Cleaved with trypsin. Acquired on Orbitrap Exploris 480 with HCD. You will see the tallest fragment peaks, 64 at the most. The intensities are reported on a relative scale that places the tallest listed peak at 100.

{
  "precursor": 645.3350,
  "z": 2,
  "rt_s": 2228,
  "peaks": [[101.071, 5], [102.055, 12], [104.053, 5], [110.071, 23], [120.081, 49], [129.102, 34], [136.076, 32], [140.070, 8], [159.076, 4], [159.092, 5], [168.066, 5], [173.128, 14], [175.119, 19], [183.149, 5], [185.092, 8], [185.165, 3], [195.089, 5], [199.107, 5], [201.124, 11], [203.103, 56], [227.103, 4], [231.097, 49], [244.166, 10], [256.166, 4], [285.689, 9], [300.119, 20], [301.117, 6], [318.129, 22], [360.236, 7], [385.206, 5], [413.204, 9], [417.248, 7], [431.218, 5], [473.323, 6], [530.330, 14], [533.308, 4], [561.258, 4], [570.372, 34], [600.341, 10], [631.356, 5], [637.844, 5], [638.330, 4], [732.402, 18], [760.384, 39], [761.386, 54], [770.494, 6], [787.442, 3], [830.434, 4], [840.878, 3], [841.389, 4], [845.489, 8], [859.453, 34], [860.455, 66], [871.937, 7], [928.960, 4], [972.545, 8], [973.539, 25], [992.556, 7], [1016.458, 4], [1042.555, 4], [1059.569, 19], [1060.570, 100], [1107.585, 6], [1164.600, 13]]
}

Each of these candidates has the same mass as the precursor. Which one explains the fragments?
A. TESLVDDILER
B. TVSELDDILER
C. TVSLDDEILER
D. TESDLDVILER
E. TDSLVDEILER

Answer: A (TESLVDDILER). Matched b and y ions stand at 10 for A, 5 for B, 4 for C, 7 for D and 3 for E.

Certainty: 99%
Interpreted peaks: y1+ +R at 175.119 | y3+ +LE at 417.248 | y4+ +I at 530.330 | y6+ +DD at 760.384 | y7+ +V at 859.453 | y8+ +L at 972.545 | y9+ +S at 1059.569 | b2+ +TE at 231.097 | b3+ +S at 318.129 | b4+ +L at 431.218 | b3-H2O+ at 300.119 | b4-H2O+ at 413.204 | a2+ at 203.103 | imm(E) at 102.055